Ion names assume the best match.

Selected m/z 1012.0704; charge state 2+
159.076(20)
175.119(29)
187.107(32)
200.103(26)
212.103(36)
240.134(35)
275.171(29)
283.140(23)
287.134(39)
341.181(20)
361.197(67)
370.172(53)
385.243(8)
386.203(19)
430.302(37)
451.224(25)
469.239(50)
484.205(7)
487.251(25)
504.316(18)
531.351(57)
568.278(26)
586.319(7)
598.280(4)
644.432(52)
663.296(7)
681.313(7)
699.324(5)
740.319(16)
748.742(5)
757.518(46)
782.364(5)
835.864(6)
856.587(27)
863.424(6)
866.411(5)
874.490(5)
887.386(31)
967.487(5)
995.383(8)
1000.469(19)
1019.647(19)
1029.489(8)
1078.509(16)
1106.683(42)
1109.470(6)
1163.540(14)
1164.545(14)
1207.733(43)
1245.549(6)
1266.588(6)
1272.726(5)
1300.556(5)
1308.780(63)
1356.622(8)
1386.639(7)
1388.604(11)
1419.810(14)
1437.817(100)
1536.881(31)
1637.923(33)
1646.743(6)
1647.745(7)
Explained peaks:
430.302,y4
531.351,y5
644.432,y6
757.518,y7
856.587,y8
1019.647,y9
1106.683,y10
1207.733,y11
1308.780,y12
1437.817,y13
1536.881,y14
1637.923,y15
187.107,b2
386.203,b4
487.251,b5
586.319,b6
1419.810,y13-H2O
874.490,y16-H2O(2+)
240.134,b3-H2O
469.239,b5-H2O
159.076,int. SA
200.103,int. AQ
287.134,int. SAQ
385.243,int. LLTG
Sequence: VSAQTVETTSYVLLTGLIK - 0.99
Modifications: none
Molecular formula: C91H155N21O30
Monoisotopic mass: 2022.1249 Da
Precursor error: +0.7 ppm
Explained intensity: 59%
Bonds covered: 13 of 18
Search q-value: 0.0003
Protein: Complement C5 isoform X1 (c5, A0A1S3PRG9)
Residues: 1258-1276
Protein's organism: Salmo salar
Precursor neutral mass: 2022.126 Da
Order taken from the database: V1-S2, A3-Q4, G16-K19

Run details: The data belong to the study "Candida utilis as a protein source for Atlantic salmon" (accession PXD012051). Sample from Salmo salar. Sample conditions: material: blood plasma. Peptides were generated by digestion with trypsin. Analysis was carried out on Q Exactive.